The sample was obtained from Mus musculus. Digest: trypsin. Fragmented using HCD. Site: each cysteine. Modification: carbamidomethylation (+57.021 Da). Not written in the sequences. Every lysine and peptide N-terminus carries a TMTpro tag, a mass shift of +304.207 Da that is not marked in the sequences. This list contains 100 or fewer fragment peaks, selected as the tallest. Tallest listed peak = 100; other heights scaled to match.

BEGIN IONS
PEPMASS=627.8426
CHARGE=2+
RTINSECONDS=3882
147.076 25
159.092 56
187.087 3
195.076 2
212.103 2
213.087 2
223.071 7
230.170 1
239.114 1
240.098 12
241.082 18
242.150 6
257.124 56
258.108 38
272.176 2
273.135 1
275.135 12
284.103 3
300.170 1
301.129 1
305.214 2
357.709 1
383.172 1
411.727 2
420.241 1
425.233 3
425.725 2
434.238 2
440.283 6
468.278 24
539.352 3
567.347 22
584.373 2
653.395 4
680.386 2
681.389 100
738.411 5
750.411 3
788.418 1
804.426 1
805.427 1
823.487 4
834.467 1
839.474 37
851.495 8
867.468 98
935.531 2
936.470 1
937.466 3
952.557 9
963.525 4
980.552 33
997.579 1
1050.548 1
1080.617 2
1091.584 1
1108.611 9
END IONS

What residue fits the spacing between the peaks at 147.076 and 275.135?
Gap of 128.059 observed, consistent with residue mass 128.059 for glutamine (Q).

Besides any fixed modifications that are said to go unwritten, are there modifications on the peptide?
The answer is no.

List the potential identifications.
YVNWIQQ
Match probability: 99%

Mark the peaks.
147.076: y1 | 159.092: imm W | 242.150: internal IQ | 257.124: y2-H2O | 258.108: y2-NH3 | 272.176: internal WI-CO | 273.135: internal NW-CO | 275.135: y2 | 300.170: internal WI | 301.129: internal NW | 305.214: whole tag | 440.283: a1 | 468.278: b1 | 539.352: a2 | 567.347: b2 | 653.395: a3 | 681.389: b3 | 839.474: a4 | 867.468: b4 | 952.557: a5 | 963.525: b5-NH3 | 980.552: b5 | 1080.617: a6 | 1091.584: b6-NH3 | 1108.611: b6